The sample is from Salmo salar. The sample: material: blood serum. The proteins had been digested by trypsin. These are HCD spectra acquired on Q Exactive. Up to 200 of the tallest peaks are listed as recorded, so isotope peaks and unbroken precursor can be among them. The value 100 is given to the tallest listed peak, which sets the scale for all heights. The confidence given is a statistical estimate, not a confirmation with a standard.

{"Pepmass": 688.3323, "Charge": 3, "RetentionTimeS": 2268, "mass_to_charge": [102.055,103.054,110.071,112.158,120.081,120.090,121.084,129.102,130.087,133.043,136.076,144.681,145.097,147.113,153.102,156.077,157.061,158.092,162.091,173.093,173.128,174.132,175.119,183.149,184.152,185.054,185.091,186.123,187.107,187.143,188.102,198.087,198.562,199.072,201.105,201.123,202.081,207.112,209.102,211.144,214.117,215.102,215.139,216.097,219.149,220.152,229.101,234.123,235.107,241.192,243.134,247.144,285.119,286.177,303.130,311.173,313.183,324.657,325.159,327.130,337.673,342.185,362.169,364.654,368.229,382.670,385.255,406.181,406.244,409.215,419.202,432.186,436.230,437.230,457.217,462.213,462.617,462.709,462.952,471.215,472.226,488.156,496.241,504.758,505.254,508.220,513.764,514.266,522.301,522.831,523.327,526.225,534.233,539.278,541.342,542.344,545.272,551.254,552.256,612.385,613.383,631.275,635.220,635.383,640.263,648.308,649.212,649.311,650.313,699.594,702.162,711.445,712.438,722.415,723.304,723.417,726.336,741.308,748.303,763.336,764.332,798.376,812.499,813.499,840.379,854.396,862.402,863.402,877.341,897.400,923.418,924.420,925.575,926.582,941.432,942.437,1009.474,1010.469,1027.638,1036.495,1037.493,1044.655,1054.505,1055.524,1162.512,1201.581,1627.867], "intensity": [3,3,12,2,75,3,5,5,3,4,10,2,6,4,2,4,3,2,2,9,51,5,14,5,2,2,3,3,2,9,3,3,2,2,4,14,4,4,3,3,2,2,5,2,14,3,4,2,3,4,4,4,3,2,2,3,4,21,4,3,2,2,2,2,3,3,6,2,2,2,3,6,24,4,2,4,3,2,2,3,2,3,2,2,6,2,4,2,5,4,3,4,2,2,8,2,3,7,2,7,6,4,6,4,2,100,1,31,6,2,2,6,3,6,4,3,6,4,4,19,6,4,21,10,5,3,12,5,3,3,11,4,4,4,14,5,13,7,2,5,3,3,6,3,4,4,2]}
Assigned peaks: 175.119 = y1 +R, 436.230 = y3 +NF, 551.254 = y4 +D, 648.308 = y5 +P, 324.657 = y5++, 763.336 = y6 +D, 862.402 = y7 +V, 1009.474 = y8 +F, 201.123 = b2 +SL, 726.336 = b7, 840.379 = b8 +N, 941.432 = b9 +T, 471.215 = b9++, 1054.505 = b10 +L, 1201.581 = b11 +F, 158.092 = y1-NH3, 419.202 = y3-NH3, 534.233 = y4-NH3, 631.275 = y5-NH3, 496.241 = y8-H2O++, 923.418 = b9-H2O, 462.213 = b9-H2O++, 462.709 = b9-NH3++, 1036.495 = b10-H2O, 173.128 = a2, 187.107 = internal VD-CO, 187.143 = internal TL-CO, 188.102 = internal NT-CO, 198.087 = internal NT-H2O, 209.102 = internal HA, 215.102 = internal VD, 215.139 = internal TL, 216.097 = internal NT, 219.149 = internal FV-CO, 247.144 = internal FV, 327.130 = internal PDN, 362.169 = internal FVD, 102.055 = imm E, 110.071 = imm H, 120.081 = imm F, 121.084 = imm F M+1, 174.132 = a2 M+1, 220.152 = internal FV-CO M+1, 325.159 = y5++ M+1, 437.230 = y3 M+1, 552.256 = y4 M+1, 649.311 = y5 M+1, 650.313 = y5 M+2, 764.332 = y6 M+1, 863.402 = y7 M+1, 924.420 = b9-H2O M+1, 942.437 = b9 M+1, 1010.469 = y8 M+1, 1037.493 = b10-H2O M+1
Rank 1: SLSETHANTLFVDPDNFR
Match probability: 99%
Alternative assignments: none found
Chemical formula: C90H135N25O31
Precursor error: -0.2 ppm
Cleavages seen: 11 of 17
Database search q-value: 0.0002
Taxon: Salmo salar
Observed mass: 2061.975 Da
Order not fixed by the main ion series: S1-L2, S3-A7, N16-F17